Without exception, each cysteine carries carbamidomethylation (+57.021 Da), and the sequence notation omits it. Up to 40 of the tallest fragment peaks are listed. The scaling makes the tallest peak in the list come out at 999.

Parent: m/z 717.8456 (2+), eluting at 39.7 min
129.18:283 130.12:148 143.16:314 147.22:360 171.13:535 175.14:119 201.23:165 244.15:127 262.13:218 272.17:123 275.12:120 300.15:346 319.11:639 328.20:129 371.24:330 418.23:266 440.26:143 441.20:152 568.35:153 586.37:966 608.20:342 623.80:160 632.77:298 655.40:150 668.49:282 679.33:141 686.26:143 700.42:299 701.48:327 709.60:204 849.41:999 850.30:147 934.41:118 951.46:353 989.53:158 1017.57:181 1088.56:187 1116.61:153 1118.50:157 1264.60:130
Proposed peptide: VAEAINNDPAVGDK with a sodium ion in place of a proton (+21.982 Da) (unlocalised) (confidence 0.90)
Identified fragments: 129.18: y(1)-18; 143.16: a(2); 147.22: y(1); 171.13: b(2); 244.15: y(2)-18; 262.13: y(2); 272.17: a(3); 300.15: b(3); 319.11: y(3); 371.24: b(4); 418.23: y(4); 568.35: y(6)-18 or y(11)^2; 586.37: y(6); 623.80: y(12)-18^2; 632.77: y(12)^2; 668.49: y(13)^2; 849.41: b(8); 850.30: b(8) iso1; 934.41: y(9)-17; 951.46: y(9); 989.53: a(10); 1017.57: b(10); 1088.56: a(11); 1116.61: b(11); 1118.50: y(11)-17; 1264.60: y(12)

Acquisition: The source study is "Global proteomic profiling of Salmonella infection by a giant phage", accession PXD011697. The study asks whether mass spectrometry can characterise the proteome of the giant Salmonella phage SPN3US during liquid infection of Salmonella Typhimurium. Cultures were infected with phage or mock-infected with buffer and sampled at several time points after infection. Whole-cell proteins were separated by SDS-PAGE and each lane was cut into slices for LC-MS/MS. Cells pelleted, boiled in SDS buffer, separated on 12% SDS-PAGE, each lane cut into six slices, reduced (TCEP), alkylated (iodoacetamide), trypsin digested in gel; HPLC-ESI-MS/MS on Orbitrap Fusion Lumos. Sample details: organism: Salmonella enterica serovar Typhimurium; material: cells; medium: M9CA medium with glucose. Protease used: trypsin. The peptides were measured on Orbitrap Fusion Lumos. MS2 resolution: low (0.5 m/z tolerance).